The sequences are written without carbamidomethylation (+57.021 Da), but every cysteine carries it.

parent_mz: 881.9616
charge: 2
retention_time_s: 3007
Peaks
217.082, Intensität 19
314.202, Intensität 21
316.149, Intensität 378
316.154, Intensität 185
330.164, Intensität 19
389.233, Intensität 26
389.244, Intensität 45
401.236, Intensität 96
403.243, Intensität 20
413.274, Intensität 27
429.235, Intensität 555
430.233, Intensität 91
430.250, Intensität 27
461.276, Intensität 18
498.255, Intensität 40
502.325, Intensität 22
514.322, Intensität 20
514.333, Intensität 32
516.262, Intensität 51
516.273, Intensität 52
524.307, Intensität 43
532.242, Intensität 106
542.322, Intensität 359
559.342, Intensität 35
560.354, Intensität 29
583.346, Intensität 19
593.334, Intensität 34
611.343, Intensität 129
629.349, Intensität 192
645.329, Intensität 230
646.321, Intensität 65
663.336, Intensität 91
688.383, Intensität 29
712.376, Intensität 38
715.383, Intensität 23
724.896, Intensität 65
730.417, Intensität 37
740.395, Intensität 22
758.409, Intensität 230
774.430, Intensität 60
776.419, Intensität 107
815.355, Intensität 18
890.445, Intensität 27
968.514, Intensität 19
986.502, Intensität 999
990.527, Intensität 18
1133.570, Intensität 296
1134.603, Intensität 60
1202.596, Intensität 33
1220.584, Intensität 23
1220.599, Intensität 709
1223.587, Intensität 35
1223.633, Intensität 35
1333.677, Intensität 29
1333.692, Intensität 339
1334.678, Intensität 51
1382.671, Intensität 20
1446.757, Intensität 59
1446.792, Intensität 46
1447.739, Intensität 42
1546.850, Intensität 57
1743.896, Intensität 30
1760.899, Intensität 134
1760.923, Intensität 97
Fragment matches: y3 (389.244), y4 (502.325), y5 (559.342), y6 (688.383), y9 (986.502), y10 (1133.570), y11 (1220.599), y12 (1333.692), y13 (1446.792), b2 (217.082), b3 (316.149), b4 (429.235), b5 (542.322), b6 (629.349), b7 (776.419), y9-H2O (968.514), y11-H2O (1202.596), y13-NH3^2+ (715.383), b5-H2O (524.307), b6-H2O (611.343), b7-H2O (758.409), a4 (401.236), a5 (514.322), int. VIIS (413.274), int. IISF (461.276)
Matches:
  SEVIISFPNSEGILEK with an M+1 precursor (confidence 90%)
Explained intensity: 69%; Precursor neutral mass: 1761.909 Da (M+1 peak)

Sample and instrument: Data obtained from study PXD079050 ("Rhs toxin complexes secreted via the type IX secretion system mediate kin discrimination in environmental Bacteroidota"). Sample from Chryseobacterium nematophagum. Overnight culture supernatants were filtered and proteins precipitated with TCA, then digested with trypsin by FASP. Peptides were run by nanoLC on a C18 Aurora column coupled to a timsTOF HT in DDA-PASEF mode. Conditions of this sample: material: culture supernatant (secreted proteins); genotype: wild type; time: overnight culture; extract: TCA precipitation. Digest: trypsin. Acquired on timsTOF HT.